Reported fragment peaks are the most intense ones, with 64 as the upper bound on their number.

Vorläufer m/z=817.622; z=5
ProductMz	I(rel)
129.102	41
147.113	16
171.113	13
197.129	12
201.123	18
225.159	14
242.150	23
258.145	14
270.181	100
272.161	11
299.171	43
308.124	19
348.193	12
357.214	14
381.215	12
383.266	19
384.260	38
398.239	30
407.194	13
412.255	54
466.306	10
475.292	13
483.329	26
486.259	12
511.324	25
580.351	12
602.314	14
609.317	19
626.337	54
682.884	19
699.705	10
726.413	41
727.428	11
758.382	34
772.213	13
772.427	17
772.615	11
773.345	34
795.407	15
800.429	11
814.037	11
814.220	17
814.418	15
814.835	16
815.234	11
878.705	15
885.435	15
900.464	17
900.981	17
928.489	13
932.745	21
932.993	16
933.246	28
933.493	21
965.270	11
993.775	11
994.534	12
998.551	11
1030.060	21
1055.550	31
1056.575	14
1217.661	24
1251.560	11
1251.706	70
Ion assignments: [(129.102, "y1-18"), (147.113, "y1"), (201.123, "a2"), (258.145, "y2-17"), (357.214, "b3"), (475.292, "y4"), (486.259, "b4"), (699.705, "b19^3"), (772.427, "y20^3"), (814.037, "prec-18^5"), (814.220, "prec-17^5"), (814.418, "prec-17^5 isotope"), (885.435, "b16^2"), (928.489, "b25^3"), (994.534, "y17^2"), (1030.060, "y18^2"), (1055.550, "b9")]
Call: LDKENALDRAEQAEADKKAAEDRSKQLEDELVSLQK, uncertain

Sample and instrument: The analysed material came from Homo sapiens. Experimental condition: clinical group: histologically normal; time: fetal; material: gut; extract: basic reversed-phase peptide fractionation; method: basic reversed-phase fractionation, LTQ Orbitrap Elite; fraction: 15. Protein cleavage by trypsin. Fragment ions were generated by HCD.